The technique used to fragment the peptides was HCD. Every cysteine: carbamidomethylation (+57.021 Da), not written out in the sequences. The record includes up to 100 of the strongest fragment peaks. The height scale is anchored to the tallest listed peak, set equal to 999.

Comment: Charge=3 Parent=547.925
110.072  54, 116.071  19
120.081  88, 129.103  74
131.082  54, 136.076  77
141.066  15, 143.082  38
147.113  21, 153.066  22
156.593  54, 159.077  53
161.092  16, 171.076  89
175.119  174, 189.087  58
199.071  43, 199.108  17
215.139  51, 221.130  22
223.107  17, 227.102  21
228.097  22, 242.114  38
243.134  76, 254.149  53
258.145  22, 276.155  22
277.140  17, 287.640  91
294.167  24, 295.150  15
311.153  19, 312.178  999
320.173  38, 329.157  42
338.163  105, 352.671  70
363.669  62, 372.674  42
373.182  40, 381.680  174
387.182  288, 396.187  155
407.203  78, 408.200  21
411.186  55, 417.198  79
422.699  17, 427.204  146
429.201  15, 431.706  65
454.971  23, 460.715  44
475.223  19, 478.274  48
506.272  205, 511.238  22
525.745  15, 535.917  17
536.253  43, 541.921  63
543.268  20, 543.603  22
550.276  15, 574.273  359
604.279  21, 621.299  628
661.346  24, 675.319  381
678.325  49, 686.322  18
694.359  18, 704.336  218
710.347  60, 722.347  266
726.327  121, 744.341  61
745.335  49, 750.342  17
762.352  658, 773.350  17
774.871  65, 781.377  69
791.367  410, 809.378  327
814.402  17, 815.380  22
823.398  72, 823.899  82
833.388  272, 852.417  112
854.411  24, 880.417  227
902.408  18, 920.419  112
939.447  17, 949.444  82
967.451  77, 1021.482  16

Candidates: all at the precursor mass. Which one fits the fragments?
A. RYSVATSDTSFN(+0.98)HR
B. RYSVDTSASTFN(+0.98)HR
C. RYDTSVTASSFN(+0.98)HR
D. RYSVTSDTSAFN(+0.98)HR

Option B.

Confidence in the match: 0.99
Assigned peaks:
* 110.072 = imm H
* 120.081 = imm F
* 131.082 = int(SA-CO)
* 136.076 = imm Y
* 141.066 = int(SA-H2O)
* 156.593 = y2++
* 159.077 = int(SA)
* 161.092 = int(TS-CO)
* 171.076 = int(TS-H2O)
* 175.119 = y1
* 189.087 = int(TS)
* 287.640 = y4++
* 294.167 = y2-H2O
* 295.150 = y2-NH3
* 311.153 = b5++
* 312.178 = y2
* 320.173 = b2
* 329.157 = y5-H2O++
* 338.163 = y5++
* 352.671 = b6-H2O++
* 372.674 = y6-H2O++
* 381.680 = y6++
* 396.187 = b7-H2O++
* 407.203 = b3
* 417.198 = y7++
* 427.204 = y3
* 431.706 = b8-H2O++
* 460.715 = y8++
* 475.223 = b9-H2O++
* 478.274 = a4
* 506.272 = b4
* 511.238 = y9++
* 525.745 = b10-H2O++
* 541.921 = parent-H2O+++
* 574.273 = y4
* 621.299 = b5
* 675.319 = y5
* 704.336 = b6-H2O
* 722.347 = b6
* 744.341 = y6-H2O
* 762.352 = y6
* 791.367 = b7-H2O
* 809.378 = b7
* 815.380 = y7-H2O
* 833.388 = y7
* 852.417 = a8
* 880.417 = b8
* 902.408 = y8-H2O
* 920.419 = y8
* 939.447 = a9
* 949.444 = b9-H2O
* 967.451 = b9